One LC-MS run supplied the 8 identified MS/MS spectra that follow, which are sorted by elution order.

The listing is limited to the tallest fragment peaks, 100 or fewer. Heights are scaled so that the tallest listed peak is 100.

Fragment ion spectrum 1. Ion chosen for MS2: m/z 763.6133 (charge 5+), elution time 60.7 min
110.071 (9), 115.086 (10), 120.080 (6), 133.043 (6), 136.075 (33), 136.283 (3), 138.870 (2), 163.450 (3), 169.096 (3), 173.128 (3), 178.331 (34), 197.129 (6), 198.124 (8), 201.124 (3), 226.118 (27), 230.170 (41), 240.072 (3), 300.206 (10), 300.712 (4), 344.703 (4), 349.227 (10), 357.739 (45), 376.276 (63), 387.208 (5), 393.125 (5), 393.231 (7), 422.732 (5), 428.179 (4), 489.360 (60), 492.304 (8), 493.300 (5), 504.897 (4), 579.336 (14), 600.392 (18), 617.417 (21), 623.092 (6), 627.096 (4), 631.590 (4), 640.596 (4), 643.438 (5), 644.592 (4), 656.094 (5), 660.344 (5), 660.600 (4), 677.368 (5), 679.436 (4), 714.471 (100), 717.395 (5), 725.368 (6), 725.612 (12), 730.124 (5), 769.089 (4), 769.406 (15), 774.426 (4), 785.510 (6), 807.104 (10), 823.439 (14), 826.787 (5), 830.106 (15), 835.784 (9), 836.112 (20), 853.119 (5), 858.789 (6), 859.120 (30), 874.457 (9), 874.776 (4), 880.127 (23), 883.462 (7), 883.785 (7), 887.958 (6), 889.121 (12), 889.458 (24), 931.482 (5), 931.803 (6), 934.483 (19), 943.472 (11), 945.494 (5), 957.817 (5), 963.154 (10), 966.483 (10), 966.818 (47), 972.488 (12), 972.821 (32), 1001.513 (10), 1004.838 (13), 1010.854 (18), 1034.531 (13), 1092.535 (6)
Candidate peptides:
  (+229.16)-YVSHGATGK(+229.16)GNDQVRFELSC(+57.02)YSLAPQIK(+229.16) isolated at M+1 - secure, 98%
Calculated monoisotopic mass: 3812.0288 Da
Species: Homo sapiens
Order taken from the database: H4-G5, G8-D12, Q13-E17, L18-S19
Peak identities: 110.071 -> imm. H, 120.080 -> imm. F, 133.043 -> imm. C(cam), 136.075 -> imm. Y, 169.096 -> int(AP), 173.128 -> int(LS-28), 198.124 -> int(PQ-28), 201.124 -> int(LS), 226.118 -> int(PQ), 230.170 -> whole tag, 349.227 -> y4-17^2+, 357.739 -> y4^2+, 376.276 -> y1, 387.208 -> b5^2+, 393.231 -> b1, 422.732 -> b6^2+, 489.360 -> y2, 492.304 -> b2, 579.336 -> b3, 600.392 -> y3-17, 617.417 -> y3, 714.471 -> y4, 769.089 -> b17^3+, 785.510 -> y5, 823.439 -> b12^2+, 835.784 -> b19^3+, 836.112 -> b19^3+ isotope, 889.121 -> b20^3+, 889.458 -> b20^3+ isotope, 943.472 -> b21^3+, 945.494 -> b7, 972.488 -> b22^3+, 972.821 -> b22^3+ isotope

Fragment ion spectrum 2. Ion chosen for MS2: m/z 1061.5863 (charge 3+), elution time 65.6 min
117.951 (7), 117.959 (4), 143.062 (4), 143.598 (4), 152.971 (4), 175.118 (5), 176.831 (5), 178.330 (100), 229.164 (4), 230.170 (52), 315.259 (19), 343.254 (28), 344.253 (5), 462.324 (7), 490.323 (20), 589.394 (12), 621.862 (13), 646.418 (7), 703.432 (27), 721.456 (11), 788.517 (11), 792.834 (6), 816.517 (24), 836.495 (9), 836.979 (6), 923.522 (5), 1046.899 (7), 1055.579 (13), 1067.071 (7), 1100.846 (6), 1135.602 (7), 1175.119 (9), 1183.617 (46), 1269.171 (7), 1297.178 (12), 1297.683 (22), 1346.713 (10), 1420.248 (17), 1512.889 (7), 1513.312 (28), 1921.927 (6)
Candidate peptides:
  (+229.16)-IFVGGIPHNC(+57.02)GETELREYFK(+229.16)K(+229.16) isolated at M+1 - probable, 90%
Calculated monoisotopic mass: 3180.7363 Da
Species: Homo sapiens
Order taken from the database: P7-E12, T13-E14, L15-K21
Peak identities: 230.170 -> whole tag, 315.259 -> a1, 343.254 -> b1, 462.324 -> a2, 490.323 -> b2, 589.394 -> b3, 646.418 -> b4, 703.432 -> b5, 721.456 -> y7^2+, 788.517 -> a6, 816.517 -> b6, 836.495 -> y9^2+, 1055.579 -> p-17^3+, 1175.119 -> y15-17^2+, 1183.617 -> y15^2+, 1297.178 -> y18^2+, 1297.683 -> y18^2+ isotope, 1346.713 -> y19^2+, 1420.248 -> y20^2+

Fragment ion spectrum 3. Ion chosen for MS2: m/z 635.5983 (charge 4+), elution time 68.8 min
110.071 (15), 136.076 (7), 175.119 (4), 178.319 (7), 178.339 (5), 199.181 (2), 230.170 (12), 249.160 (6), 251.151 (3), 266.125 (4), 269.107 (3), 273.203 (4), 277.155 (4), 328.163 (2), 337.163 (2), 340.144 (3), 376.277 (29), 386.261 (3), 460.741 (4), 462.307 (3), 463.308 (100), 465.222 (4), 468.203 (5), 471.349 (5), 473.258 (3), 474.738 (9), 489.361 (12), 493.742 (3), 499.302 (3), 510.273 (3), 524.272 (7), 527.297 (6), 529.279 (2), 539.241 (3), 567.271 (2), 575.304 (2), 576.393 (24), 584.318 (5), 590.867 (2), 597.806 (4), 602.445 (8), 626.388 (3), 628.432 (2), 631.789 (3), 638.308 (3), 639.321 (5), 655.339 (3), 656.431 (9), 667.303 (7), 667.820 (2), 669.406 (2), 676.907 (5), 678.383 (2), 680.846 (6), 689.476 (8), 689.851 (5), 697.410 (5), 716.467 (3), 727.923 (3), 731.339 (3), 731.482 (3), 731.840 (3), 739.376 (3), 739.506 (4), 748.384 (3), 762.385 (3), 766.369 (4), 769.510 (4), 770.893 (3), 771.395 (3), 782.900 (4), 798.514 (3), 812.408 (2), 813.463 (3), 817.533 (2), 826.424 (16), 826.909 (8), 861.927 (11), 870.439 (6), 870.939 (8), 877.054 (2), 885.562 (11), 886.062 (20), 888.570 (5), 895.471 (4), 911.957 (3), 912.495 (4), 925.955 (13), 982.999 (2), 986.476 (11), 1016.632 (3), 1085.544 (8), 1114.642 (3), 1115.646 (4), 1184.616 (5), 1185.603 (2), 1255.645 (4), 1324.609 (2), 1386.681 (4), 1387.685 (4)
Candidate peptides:
  YLLHGLEC(+57.02)VVAMHQAQLISK(+229.16) - secure, 99%
Calculated monoisotopic mass: 2538.3654 Da
Species: Homo sapiens
Order taken from the database: Y1-L2, L3-H4, E7-C8
Peak identities: 110.071 -> imm. H, 136.076 -> imm. Y, 230.170 -> whole tag, 249.160 -> a2, 251.151 -> int(LH), 266.125 -> int(HQ), 269.107 -> int(MH), 277.155 -> b2, 328.163 -> int(QAQ), 337.163 -> int(HQA), 340.144 -> int(AMH), 376.277 -> y1, 463.308 -> y2, 465.222 -> int(HQAQ), 468.203 -> int(AMHQ), 493.742 -> b8^2+, 499.302 -> a4, 527.297 -> b4, 576.393 -> y3, 584.318 -> b5, 655.339 -> b17^3+, 669.406 -> a6, 678.383 -> y10^2+, 689.476 -> y4, 697.410 -> b6, 727.923 -> y11^2+, 762.385 -> b13^2+, 817.533 -> y5, 861.927 -> b15^2+, 888.570 -> y6, 925.955 -> b16^2+, 986.476 -> b8, 1016.632 -> y7, 1085.544 -> b9, 1184.616 -> b10, 1255.645 -> b11, 1386.681 -> b12, 1387.685 -> b12 isotope

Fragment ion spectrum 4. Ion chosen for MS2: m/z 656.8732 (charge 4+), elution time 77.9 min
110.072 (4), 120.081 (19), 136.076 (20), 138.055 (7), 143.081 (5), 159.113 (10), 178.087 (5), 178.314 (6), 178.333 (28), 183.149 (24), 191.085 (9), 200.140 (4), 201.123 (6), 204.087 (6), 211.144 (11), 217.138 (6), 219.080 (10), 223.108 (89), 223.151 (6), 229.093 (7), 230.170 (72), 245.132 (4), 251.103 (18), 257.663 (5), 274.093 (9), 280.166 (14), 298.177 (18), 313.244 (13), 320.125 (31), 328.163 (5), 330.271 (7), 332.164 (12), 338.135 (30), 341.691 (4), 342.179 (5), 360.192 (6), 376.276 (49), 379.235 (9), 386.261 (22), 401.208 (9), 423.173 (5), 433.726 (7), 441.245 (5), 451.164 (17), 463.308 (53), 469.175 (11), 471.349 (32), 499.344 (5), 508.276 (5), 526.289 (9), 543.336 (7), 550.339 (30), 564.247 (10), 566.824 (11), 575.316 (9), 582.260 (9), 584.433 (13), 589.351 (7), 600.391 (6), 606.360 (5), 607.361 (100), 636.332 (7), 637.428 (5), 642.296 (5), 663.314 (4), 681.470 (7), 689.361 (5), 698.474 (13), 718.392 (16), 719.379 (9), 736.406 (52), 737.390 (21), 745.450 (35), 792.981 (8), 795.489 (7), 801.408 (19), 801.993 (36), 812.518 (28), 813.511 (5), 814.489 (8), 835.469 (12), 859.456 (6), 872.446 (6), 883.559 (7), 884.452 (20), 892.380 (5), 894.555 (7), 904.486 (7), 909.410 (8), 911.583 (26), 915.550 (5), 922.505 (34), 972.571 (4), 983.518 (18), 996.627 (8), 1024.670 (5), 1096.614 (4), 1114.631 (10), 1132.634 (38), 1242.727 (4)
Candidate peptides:
  SYSMIVNNLLK(+229.16)PISVEGSSK(+229.16) - secure, 99%
Calculated monoisotopic mass: 2623.4661 Da
Species: Homo sapiens
Order taken from the database: S1-Y2, P12-I13
Peak identities: 136.076 -> imm. Y, 183.149 -> int(PI-28), 191.085 -> int(SM-28), 201.123 -> int(IS), 211.144 -> int(PI), 217.138 -> int(MI-28), 219.080 -> int(SM), 223.108 -> a2, 223.151 -> y2-18^2+, 229.093 -> int(NN), 230.170 -> whole tag, 245.132 -> int(MI), 251.103 -> b2, 280.166 -> int(PIS-18), 298.177 -> int(PIS), 320.125 -> b3-18, 328.163 -> int(VNN), 332.164 -> int(SMI), 338.135 -> b3, 342.179 -> int(NNL), 360.192 -> y5-17^2+, 376.276 -> y1, 441.245 -> int(IVNN), 451.164 -> b4-18, 463.308 -> y2, 469.175 -> b4, 471.349 -> int(LK(+229.16)), 526.289 -> int(PISVE), 550.339 -> y3, 564.247 -> b5-18, 566.824 -> y9^2+, 582.260 -> b5, 584.433 -> int(LLK(+229.16)), 589.351 -> y4-18, 607.361 -> y4, 663.314 -> b6-18, 698.474 -> int(NLLK(+229.16)), 718.392 -> y5-18, 719.379 -> y5-17, 736.406 -> y5, 745.450 -> y10^2+, 792.981 -> y11-18^2+, 801.993 -> y11^2+, 835.469 -> y6, 892.380 -> b8-17, 904.486 -> y7-18, 909.410 -> b8, 915.550 -> y13^2+, 922.505 -> y7, 972.571 -> y14^2+, 1114.631 -> y9-18, 1132.634 -> y9

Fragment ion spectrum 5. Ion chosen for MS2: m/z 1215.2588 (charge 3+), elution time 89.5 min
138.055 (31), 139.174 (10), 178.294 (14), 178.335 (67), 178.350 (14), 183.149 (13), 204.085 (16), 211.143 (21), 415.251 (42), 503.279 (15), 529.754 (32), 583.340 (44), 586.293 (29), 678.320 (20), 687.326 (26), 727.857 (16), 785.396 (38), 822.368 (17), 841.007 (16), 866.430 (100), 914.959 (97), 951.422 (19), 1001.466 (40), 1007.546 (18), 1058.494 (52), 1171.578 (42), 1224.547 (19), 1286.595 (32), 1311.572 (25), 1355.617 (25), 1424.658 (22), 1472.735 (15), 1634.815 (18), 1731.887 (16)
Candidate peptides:
  (+229.16)-GQPASDTDGLDSVEAAAPPPILSSSVEWSTSGER isolated at M+1 - probable, 90%
Calculated monoisotopic mass: 3641.7536 Da
Species: Homo sapiens
Order taken from the database: G1-Q2, P3-A4, S5-D6, T7-D8, S12-V13, E14-A17, P20-I21, S24-V26, W28-R34
Peak identities: 183.149 -> int(PI-28), 211.143 -> int(PI), 415.251 -> b2, 583.340 -> b4, 785.396 -> b6, 822.368 -> y7, 866.430 -> y16^2+, 914.959 -> y17^2+, 951.422 -> y8, 1001.466 -> b8, 1058.494 -> b9, 1171.578 -> b10, 1224.547 -> y11, 1286.595 -> b11, 1311.572 -> y12, 1355.617 -> b12-18, 1424.658 -> y13, 1472.735 -> b13, 1634.815 -> y15, 1731.887 -> y16

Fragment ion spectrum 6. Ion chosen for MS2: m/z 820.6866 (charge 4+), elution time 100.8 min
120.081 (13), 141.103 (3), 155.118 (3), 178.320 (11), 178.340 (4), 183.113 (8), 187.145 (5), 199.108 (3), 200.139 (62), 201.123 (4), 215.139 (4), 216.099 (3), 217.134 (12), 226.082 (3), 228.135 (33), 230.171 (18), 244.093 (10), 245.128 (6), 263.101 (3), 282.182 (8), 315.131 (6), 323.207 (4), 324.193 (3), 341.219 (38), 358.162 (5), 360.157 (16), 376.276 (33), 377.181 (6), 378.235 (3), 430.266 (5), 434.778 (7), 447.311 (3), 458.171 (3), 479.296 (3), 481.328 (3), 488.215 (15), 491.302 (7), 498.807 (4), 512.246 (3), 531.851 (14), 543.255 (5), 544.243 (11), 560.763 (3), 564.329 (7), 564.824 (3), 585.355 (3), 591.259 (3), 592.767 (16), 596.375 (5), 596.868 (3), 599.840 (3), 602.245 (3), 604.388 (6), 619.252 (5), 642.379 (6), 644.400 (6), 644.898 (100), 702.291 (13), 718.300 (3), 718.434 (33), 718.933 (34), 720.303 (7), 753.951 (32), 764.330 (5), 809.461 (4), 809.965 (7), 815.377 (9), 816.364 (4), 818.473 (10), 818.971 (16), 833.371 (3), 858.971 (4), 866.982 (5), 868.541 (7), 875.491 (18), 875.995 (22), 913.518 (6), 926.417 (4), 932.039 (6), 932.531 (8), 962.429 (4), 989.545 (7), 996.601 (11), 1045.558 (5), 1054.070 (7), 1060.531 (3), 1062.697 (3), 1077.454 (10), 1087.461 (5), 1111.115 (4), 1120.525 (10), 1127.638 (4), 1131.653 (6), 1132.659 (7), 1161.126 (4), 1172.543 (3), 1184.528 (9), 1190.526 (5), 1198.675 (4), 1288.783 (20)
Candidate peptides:
  NLIPFDQMTIEDLNEAFPETK(+229.16)LDK(+229.16) - secure, 99%
Calculated monoisotopic mass: 3278.7150 Da
Species: Homo sapiens
Order taken from the database: N1-L2, P4-M8
Peak identities: 120.081 -> imm. F, 187.145 -> int(TI-28), 200.139 -> a2, 215.139 -> int(TI), 216.099 -> int(DQ-28), 217.134 -> int(PF-28), 228.135 -> b2, 230.171 -> whole tag, 244.093 -> int(DQ), 245.128 -> int(PF), 263.101 -> int(FD), 315.131 -> int(NEA), 323.207 -> b3-18, 324.193 -> b3-17, 341.219 -> b3, 358.162 -> int(IED), 360.157 -> int(PFD), 376.276 -> y1, 430.266 -> y7^3+, 479.296 -> y8^3+, 481.328 -> y4^2+, 488.215 -> int(PFDQ), 491.302 -> y2, 531.851 -> y5^2+, 596.375 -> y6^2+, 604.388 -> y3, 619.252 -> int(PFDQM), 644.898 -> y7^2+, 718.434 -> y8^2+, 718.933 -> y8^2+ isotope, 720.303 -> int(PFDQMT), 753.951 -> y9^2+, 809.461 -> y10-18^2+, 809.965 -> y10-17^2+, 818.473 -> y10^2+, 818.971 -> y10^2+ isotope, 866.982 -> y11-17^2+, 875.491 -> y11^2+, 875.995 -> y11^2+ isotope, 913.518 -> int(PETK(+229.16)LD), 932.039 -> y12^2+, 989.545 -> y13^2+, 1045.558 -> y14-17^2+, 1054.070 -> y14^2+, 1060.531 -> b9, 1062.697 -> y5, 1161.126 -> y16^2+, 1288.783 -> y7

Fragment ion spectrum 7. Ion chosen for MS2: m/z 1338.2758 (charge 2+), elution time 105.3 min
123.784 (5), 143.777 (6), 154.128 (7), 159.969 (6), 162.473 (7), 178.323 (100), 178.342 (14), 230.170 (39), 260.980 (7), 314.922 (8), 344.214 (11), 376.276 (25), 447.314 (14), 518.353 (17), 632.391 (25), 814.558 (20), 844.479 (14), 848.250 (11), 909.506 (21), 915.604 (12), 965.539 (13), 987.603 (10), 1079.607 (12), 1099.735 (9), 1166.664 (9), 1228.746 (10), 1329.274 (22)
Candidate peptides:
  (+229.16)-NIK(+229.16)TIAEC(+57.02)LADELINAAK(+229.16) isolated at M+1 - secure, 99%
Calculated monoisotopic mass: 2673.5344 Da
Species: Homo sapiens
Order taken from the database: I2-K3, I5-A6, E7-D11, E12-L13
Peak identities: 230.170 -> whole tag, 344.214 -> b1, 376.276 -> y1, 447.314 -> y2, 518.353 -> y3, 632.391 -> y4, 814.558 -> b3, 844.479 -> b11^2+, 915.604 -> b4, 965.539 -> b13^2+, 987.603 -> y7, 1099.735 -> b6, 1329.274 -> p-17^2+

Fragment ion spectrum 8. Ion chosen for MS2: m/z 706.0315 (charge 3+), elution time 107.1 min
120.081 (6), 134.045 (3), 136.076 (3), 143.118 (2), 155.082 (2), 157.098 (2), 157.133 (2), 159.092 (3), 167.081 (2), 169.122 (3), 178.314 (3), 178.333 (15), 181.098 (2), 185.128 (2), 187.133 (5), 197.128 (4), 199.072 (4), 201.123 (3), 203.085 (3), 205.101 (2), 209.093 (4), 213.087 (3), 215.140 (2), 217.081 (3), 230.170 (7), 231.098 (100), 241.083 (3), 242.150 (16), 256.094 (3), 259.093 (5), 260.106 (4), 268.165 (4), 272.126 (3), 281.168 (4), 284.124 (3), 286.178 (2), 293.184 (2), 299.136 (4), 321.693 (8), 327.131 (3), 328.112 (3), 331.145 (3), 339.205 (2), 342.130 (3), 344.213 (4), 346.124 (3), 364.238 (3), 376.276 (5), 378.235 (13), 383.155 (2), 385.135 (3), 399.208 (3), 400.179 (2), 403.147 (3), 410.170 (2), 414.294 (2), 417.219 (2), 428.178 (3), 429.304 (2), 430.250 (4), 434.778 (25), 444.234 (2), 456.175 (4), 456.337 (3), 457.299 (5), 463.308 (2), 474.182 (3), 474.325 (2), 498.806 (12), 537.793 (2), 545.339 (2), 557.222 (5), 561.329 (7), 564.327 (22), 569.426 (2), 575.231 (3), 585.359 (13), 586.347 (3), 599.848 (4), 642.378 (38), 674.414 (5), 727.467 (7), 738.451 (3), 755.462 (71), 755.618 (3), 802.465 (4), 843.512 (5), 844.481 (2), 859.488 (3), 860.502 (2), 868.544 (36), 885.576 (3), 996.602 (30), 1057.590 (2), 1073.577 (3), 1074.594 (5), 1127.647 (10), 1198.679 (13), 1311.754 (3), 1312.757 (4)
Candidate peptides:
  (+229.16)-NLQGLLQMAITAGSEEPD - secure, 99%
Calculated monoisotopic mass: 2115.0721 Da
Species: Homo sapiens
Order taken from the database: T11-E16
Peak identities: 134.045 -> y1, 157.133 -> int(AI-28), 185.128 -> int(AI), 197.128 -> int(IT-18), 199.072 -> int(SE-18), 203.085 -> int(MA), 213.087 -> y2-18, 215.140 -> int(IT), 217.081 -> int(SE), 230.170 -> whole tag, 231.098 -> y2, 241.083 -> int(EE-18), 242.150 -> int(LQ), 259.093 -> int(EE), 260.106 -> int(QM), 268.165 -> int(AIT-18), 286.178 -> int(AIT), 328.112 -> int(SEE-18), 331.145 -> int(QMA), 342.130 -> y3-18, 344.213 -> b1, 346.124 -> int(SEE), 403.147 -> int(GSEE), 417.219 -> int(MAIT), 429.304 -> a2, 457.299 -> b2, 585.359 -> b3, 642.378 -> b4, 727.467 -> a5, 755.462 -> b5, 868.544 -> b6, 996.602 -> b7, 1127.647 -> b8, 1198.679 -> b9, 1311.754 -> b10, 1312.757 -> b10 isotope

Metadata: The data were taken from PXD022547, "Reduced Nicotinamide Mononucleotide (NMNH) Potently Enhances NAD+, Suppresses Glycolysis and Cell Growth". The sample was taken from Homo sapiens. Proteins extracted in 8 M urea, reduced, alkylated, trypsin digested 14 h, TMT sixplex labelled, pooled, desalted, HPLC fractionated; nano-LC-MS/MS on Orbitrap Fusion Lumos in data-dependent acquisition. The sample: material: cultured cells. Cleaved with trypsin. The instrument was Orbitrap Fusion Lumos, and the fragmentation method was HCD.